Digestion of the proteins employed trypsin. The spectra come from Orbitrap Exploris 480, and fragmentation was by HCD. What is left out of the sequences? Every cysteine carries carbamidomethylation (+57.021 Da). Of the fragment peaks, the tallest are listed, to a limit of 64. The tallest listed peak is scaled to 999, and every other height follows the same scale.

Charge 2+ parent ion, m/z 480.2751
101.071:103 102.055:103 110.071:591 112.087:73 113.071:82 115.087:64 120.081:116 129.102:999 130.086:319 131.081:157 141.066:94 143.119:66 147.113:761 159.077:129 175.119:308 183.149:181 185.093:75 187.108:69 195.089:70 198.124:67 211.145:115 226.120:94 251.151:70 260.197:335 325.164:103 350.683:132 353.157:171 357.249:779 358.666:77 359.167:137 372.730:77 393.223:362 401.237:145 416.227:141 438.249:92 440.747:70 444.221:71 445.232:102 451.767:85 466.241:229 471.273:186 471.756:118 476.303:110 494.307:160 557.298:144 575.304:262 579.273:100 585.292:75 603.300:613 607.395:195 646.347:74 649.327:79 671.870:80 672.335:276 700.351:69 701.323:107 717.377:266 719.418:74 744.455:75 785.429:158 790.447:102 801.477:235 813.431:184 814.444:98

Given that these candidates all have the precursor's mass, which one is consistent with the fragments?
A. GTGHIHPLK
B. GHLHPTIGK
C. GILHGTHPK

Candidate A: GTGHIHPLK.

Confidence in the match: 0.99
Fragment matches: immonium H 110.071 | y1-H2O 129.102 | y1-NH3 130.086 | a2 131.081 | b2-H2O 141.066 | y1 147.113 | b2 159.077 | internal PL-CO 183.149 | internal GH 195.089 | internal PL 211.145 | internal HI 251.151 | y2 260.197 | a4 325.164 | b7^2 350.683 | b4 353.157 | y3 357.249 | y6^2 372.730 | y7^2 401.237 | a5 438.249 | internal GHIH 445.232 | y8^2 451.767 | b5 466.241 | p-H2O^2 471.273 | p-NH3^2 471.756 | y4 494.307 | a6 575.304 | b6-H2O 585.292 | b6 603.300 | y5 607.395 | b7 700.351 | y6 744.455 | y7 801.477 | b8 813.431